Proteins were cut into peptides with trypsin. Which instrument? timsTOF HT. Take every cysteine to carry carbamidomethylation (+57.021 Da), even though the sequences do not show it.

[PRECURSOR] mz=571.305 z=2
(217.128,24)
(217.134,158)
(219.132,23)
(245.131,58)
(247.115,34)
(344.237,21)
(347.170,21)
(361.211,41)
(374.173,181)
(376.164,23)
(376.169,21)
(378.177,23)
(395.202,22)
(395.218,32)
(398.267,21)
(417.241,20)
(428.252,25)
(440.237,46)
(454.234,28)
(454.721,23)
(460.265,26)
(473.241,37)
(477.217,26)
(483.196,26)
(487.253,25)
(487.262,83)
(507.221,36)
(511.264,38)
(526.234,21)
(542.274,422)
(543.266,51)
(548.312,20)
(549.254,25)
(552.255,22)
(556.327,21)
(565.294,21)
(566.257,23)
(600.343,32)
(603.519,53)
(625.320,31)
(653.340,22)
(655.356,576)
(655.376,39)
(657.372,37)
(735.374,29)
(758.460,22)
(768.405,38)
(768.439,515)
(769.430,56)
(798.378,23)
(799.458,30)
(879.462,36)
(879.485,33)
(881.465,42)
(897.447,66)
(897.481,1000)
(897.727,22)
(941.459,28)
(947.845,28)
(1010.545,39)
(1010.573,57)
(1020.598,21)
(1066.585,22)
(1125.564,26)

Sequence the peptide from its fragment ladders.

Given a precursor m/z of 571.305 and a charge of 2+, the neutral mass equals 1140.595 Da.

y series | from C-terminus | start H2O + H+ (19.018):
y? 395.202: +376.184 = a stretch that the mass alone does not identify
y? 542.274: +147.072 = F
y? 655.356: +113.082 = L/I
y? 768.439: +113.083 = L/I
y? 897.481: +129.042 = E
y? 1010.573: +113.092 = L/I
Whole peptide (MH+) minus the last y ion: 131.03 = M

Here is the b series, read from the N-terminus and starting from a proton (1.007):
b2 245.131: +244.124 = a gap that may be F + P, or L/I + M (this step gives no order)
b3 374.173: +129.042 = E
b4 487.262: +113.089 = L/I
b5 600.343: +113.081 = L/I

Putting the steps together: MLELLF<gap 376.184>. This is not a full sequence. Mass does not tell L from I, so L stands for either.

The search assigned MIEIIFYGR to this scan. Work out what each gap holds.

Gap 376.184 -> YGR (376.186)
Whole peptide: calculated 1140.600 Da, measured 1140.595.

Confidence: high, 99%
Annotated peaks: [(217.134, "a2"), (245.131, "b2"), (374.173, "b3"), (378.177, "y3-NH3"), (395.202, "y3"), (440.237, "y7-H2O^2"), (487.262, "b4"), (542.274, "y4"), (600.343, "b5"), (655.356, "y5"), (768.439, "y6"), (879.462, "y7-H2O"), (897.481, "y7"), (1010.573, "y8")]